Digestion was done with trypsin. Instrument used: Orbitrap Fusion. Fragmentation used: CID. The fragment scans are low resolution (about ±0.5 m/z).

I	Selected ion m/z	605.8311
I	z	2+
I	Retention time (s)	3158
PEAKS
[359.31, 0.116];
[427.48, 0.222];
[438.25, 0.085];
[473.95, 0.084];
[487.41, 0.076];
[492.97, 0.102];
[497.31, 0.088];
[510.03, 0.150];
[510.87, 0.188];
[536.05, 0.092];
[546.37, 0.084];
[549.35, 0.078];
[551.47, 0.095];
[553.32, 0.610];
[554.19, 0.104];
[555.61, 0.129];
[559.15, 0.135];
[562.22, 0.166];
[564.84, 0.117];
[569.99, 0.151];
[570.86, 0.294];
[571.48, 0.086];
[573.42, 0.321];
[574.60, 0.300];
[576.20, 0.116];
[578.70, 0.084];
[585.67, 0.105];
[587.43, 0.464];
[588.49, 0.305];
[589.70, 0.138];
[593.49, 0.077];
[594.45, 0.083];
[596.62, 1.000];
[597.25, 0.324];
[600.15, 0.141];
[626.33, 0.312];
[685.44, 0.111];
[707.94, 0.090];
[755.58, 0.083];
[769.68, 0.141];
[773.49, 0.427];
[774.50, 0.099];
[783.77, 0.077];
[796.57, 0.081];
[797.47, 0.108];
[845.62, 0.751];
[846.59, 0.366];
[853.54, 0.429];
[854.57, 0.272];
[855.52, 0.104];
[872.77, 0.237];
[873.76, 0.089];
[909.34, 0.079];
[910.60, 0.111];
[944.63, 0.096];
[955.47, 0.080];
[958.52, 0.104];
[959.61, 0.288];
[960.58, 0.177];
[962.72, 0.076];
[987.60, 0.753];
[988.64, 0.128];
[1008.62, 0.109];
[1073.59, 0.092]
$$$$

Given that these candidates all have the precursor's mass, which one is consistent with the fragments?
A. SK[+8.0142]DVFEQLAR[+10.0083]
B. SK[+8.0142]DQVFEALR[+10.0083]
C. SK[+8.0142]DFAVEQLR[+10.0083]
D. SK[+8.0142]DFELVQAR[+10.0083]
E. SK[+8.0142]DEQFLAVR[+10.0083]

SK[+8.0142]DVFEQLAR[+10.0083], option A. b and y ions matched to peaks: 9 for A, 3 for B, 4 for C, 5 for D and 4 for E.

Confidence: confident, 99%
Identified fragments: b4 (438.25) | y4 (497.31) | precursor-H2O^2 (596.62) | y5 (626.33) | y6 (773.49) | y6 M+1 (774.50) | b8 (955.47) | y8 (987.60) | y8 M+1 (988.64) | b9-H2O (1008.62)